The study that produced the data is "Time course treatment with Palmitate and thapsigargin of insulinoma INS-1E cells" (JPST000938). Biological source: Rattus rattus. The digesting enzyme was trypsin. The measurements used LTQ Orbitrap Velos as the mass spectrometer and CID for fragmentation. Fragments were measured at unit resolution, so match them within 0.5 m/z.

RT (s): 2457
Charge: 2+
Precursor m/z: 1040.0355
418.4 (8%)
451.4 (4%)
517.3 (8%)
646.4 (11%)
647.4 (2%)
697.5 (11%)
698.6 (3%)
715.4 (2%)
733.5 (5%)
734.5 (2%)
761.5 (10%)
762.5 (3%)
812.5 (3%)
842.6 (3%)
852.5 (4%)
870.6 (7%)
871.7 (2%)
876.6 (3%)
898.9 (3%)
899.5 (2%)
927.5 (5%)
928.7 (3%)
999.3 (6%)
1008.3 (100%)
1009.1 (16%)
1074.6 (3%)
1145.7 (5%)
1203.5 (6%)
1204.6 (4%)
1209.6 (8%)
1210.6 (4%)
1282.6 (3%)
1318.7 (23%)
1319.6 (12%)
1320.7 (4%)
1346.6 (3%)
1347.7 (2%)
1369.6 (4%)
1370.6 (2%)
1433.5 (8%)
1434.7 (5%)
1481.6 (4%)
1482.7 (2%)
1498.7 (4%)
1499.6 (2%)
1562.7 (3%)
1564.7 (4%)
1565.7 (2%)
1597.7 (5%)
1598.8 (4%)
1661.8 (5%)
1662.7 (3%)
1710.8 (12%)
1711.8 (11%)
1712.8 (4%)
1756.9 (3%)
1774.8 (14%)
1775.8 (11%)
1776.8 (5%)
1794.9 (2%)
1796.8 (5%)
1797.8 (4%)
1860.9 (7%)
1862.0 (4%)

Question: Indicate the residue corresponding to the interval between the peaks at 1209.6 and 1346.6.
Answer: Between the peaks lies a gap of 137.0, matching histidine (H), for which the residue mass is 137.1.

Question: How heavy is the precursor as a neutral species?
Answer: 2078.056 Da, the result of (m/z minus 1.00728) times 2.

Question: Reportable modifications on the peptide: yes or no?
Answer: Yes, modified as follows: an iTRAQ 8-plex tag on the N-terminus, oxidation on M11 and an iTRAQ 8-plex tag on K12.

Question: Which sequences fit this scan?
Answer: [iTRAQ8plex]-LVESHGFEDYM[Oxidation]K[iTRAQ8plex] (confidence 0.99)

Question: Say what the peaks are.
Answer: y1 +K[iTRAQ8plex] 451.4, y3 +YM[Oxidation] 761.5, y4 +D 876.6, y7 +GFE 1209.6, y8 +H 1346.6, y9 +S 1433.5, y10 +E 1562.7, y11 +V 1661.8, b1 +[iTRAQ8plex]-L 418.4, b2 +V 517.3, b3 +E 646.4, b4 +S 733.5, b5 +H 870.6, b6 +G 927.5, b7 +F 1074.6, b8 +E 1203.5, b9 +D 1318.7, b10 +Y 1481.6, b4-H2O 715.4, b5-H2O 852.5, a5 842.6, a6 899.5, b3 isotope 647.4, b4 isotope 734.5, y3 isotope 762.5, b5 isotope 871.7, b8 isotope 1204.6, y7 isotope 1210.6, b9 isotope 1319.6, y8 isotope 1347.7, y9 isotope 1434.7, b10 isotope 1482.7, y11 isotope 1662.7

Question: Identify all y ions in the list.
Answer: y1, y3, y4, y7, y8, y9, y10 and y11.

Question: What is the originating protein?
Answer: Fatty acid-binding protein 5 (Fabp5, P55053, Rattus norvegicus), residues 13 to 24.